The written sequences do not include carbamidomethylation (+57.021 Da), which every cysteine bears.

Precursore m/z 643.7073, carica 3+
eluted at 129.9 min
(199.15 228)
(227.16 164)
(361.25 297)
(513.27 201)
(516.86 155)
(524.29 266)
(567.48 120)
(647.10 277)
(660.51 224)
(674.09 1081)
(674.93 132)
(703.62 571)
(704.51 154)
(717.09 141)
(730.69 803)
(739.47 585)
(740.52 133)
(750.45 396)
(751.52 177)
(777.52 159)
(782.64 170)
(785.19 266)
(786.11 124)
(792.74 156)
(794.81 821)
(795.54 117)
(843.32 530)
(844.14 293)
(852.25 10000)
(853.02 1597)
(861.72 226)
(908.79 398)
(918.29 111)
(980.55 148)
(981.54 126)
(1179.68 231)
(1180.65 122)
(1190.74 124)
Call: LIDQLRPLTEILYWR
Match probability: 99%
Lower-ranked matches: n/a
Chemical formula: C91H145N23O23
Share of listed intensity explained: 78%
Backbone bonds with an ion: 11 of 14
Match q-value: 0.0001
Order not shown by the fragments: P7-L8, T9-E10, W14-R15
Labelled peaks:
361.25 y2
524.29 y3
750.45 y5
980.55 y7
1190.74 y9
674.09 y10²⁺
730.69 y11²⁺
794.81 y12²⁺
852.25 y13²⁺
908.79 y14²⁺
227.16 b2
739.47 b6
1179.68 b10
647.10 b11²⁺
703.62 b12²⁺
785.19 b13²⁺
199.15 a2
740.52 b6 M+1
751.52 y5 M+1
1180.65 b10 M+1

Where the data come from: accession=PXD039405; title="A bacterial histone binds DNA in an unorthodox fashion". The sample: organism: Bdellovibrio bacteriovorus; material: cells; extract: sucrose gradient top fraction (soluble cytosolic proteins); method: LTQ Orbitrap Velos, CID, 120 min stepped gradient. The protease here was trypsin. Fragmentation | CID. Low-resolution MS/MS; allow 0.5 m/z on fragment masses.